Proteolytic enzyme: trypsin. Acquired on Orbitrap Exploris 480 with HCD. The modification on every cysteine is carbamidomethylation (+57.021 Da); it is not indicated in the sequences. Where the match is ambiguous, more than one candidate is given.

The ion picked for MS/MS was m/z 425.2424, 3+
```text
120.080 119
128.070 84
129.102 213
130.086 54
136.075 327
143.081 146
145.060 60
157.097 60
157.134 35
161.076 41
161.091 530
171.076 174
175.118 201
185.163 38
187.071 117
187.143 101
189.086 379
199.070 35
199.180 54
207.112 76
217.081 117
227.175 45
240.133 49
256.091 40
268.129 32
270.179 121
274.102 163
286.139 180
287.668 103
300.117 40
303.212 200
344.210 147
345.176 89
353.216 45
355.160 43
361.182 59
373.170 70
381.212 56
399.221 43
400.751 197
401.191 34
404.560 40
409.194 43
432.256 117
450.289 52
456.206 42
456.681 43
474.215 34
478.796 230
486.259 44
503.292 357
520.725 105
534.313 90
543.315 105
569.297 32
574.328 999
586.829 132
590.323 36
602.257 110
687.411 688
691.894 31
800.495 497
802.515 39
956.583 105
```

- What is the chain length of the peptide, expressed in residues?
  It contains 12 residues.

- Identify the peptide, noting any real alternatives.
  {"TSEGVLLAAEKR": "almost certain, 99%"}

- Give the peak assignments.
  {"129.10": "int. GV-CO", "143.08": "int. AA", "157.10": "int. GV", "161.09": "a2", "171.08": "b2-H2O", "175.12": "y1", "187.07": "int. EG", "189.09": "b2", "199.07": "int. SE-H2O", "199.18": "int. LL-CO", "217.08": "int. SE", "227.18": "int. LL", "256.09": "int. SEG-H2O", "268.13": "int. EGV-H2O", "270.18": "int. GVL", "274.10": "int. SEG", "286.14": "int. EGV", "287.67": "y5++", "300.12": "b3-H2O", "303.21": "y2", "344.21": "y6++", "373.17": "int. SEGV", "399.22": "int. EGVL", "400.75": "y7++", "432.26": "y3", "450.29": "y8++", "456.21": "b5-H2O", "474.22": "b5", "478.80": "y9++", "486.26": "y4-NH3", "503.29": "y4", "534.31": "y10-H2O++", "543.32": "y10++", "574.33": "y5", "586.83": "y11++", "687.41": "y6", "800.50": "y7", "956.58": "y9"}

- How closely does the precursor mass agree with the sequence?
  The calculated m/z equals 425.2419; accordingly, the error equals +1.3 ppm.

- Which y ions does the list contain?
  y1, y2, y3, y4, y5, y6, y7, y8, y9, y10 and y11.

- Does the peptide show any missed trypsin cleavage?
  1 missed: after K11.

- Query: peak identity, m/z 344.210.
  That peak, m/z 344.210, is y6++: the last 6 residues (LAAEKR), charge 2+.